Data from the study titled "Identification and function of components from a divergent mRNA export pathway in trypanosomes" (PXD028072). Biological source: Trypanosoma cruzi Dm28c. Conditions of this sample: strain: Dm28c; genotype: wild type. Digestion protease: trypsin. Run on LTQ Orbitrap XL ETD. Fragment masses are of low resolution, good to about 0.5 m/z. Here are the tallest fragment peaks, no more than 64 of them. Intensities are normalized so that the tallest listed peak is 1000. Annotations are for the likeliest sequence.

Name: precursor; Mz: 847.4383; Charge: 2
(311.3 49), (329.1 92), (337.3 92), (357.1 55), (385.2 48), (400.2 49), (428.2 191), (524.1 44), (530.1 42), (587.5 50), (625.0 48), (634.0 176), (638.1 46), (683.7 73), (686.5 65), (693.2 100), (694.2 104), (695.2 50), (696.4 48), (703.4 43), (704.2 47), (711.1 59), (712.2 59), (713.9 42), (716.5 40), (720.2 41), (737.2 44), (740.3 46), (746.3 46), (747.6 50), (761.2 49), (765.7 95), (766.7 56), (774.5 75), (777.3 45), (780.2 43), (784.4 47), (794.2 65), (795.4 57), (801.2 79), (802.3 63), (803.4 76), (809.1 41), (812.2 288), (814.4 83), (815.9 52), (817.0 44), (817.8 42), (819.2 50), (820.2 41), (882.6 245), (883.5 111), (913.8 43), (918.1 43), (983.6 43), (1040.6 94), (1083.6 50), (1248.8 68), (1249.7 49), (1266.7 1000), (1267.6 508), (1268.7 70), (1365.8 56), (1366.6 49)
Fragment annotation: y6 686.5, y8 +PV 882.6, y9 +T 983.6, y10 +G 1040.6, y12 +PE 1266.7, y12++ 634.0, y13 +V 1365.8, b3 +APC[+57.0215] 329.1, b4 +V 428.2, y3-NH3 385.2, y12-H2O 1248.8, b7-H2O 693.2, a4 400.2, b8 or y15++ 812.2, y8 iso1 883.5, y12 iso1 1267.6, y13 iso1 1366.6
Rank 1: APC[+57.0215]VPEGTPVVNALNR (prob. 90%)
Modified residues: carbamidomethylation on C3
Share of listed intensity explained: 55%
Bond coverage: 6 of 15
Protein match: Inositol-3-phosphate synthase (TCDM_08270, V5B836)
Position in protein: 478-493
Taxon: Trypanosoma cruzi